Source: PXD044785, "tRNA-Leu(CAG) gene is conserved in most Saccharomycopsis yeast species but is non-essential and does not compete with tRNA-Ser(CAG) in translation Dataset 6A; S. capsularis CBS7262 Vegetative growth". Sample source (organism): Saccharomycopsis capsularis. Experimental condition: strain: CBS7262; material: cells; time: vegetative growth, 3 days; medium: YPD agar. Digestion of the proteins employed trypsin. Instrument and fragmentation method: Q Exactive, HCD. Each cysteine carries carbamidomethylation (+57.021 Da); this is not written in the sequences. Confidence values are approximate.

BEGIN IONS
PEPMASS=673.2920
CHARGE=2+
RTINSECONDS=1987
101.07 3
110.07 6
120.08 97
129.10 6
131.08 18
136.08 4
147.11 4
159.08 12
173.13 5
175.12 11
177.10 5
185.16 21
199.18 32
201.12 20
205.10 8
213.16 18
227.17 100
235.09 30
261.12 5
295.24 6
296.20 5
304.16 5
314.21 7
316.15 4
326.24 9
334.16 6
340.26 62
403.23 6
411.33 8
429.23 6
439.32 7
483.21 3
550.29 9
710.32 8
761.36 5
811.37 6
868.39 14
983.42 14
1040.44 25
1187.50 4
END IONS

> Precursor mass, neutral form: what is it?
1344.569 Da; that is (m/z − 1.00728) times 2.

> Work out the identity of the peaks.
175.12 → y1 +R
304.16 → y2 +E
403.23 → y3 +V
550.29 → y4 +F
710.32 → y5 +C
811.37 → y6 +T
868.39 → y7 +G
983.42 → y8 +N[Deamidated]
1040.44 → y9 +G
1187.50 → y10 +F
159.08 → b2 +SA
483.21 → y8-H2O²⁺
131.08 → a2
120.08 → Imm-F

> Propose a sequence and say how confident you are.
SAFGN[Deamidated]GTCFVER
Probability: 99%

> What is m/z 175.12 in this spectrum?
The peak at m/z 175.12 is the ion y1, which here means the last residue (R), charge 1+.

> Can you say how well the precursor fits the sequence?
Error in ppm: -5.5 (calculated m/z 673.2957).

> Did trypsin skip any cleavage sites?
Zero missed sites.

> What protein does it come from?
Pyruvate carboxylase (DASC09_051060, A0AAV5QSU1, Saccharomycopsis crataegensis), residues 212 to 223.